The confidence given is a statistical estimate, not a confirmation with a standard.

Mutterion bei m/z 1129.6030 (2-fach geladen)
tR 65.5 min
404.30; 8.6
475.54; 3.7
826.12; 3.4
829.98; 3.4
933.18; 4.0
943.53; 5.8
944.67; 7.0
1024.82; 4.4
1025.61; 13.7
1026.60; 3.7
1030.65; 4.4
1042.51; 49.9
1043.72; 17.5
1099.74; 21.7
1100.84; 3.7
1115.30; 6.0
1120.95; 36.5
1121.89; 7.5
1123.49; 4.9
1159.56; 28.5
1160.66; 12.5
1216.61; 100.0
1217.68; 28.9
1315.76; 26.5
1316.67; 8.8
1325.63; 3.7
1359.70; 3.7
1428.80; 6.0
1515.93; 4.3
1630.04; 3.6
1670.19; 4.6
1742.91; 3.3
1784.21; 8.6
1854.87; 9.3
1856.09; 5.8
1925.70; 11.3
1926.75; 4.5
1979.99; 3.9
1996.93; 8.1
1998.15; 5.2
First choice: VVLGFLNSLVGPESEELAAASR 99%
Calculated mass: 2257.1954 Da; Precursor mass error: -1.8 ppm; Matched intensity: 82%; Backbone bonds with an ion: 12 of 21; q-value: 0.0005; Residues whose order the peaks leave open: L3-F5, P12-E13, S14-L17, S21-R22
Fragment matches: y4 404.30; b9 943.53; b10-H2O 1024.82; b10-NH3 1025.61; b10-NH3 M+1 1026.60; y20 2+ 1030.65; b10 1042.51; b11 1099.74; b11 M+1 1100.84; precursor-H2O 2+ 1120.95; y11 1159.56; y11 M+1 1160.66; y12 1216.61; y12 M+1 1217.68; y13 1315.76; y13 M+1 1316.67; b13 1325.63; y14 1428.80; y15 1515.93; y16 1630.04; y17 1742.91; b17 1784.21; b18 1854.87; b20-NH3 1979.99; b20 1996.93

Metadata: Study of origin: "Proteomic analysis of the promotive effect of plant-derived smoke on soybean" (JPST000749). Recorded for this sample: organism: Glycine max (soybean). Protein digestion was performed with trypsin. Acquisition was done on LTQ Orbitrap. Fragment m/z values are accurate only to about 0.5.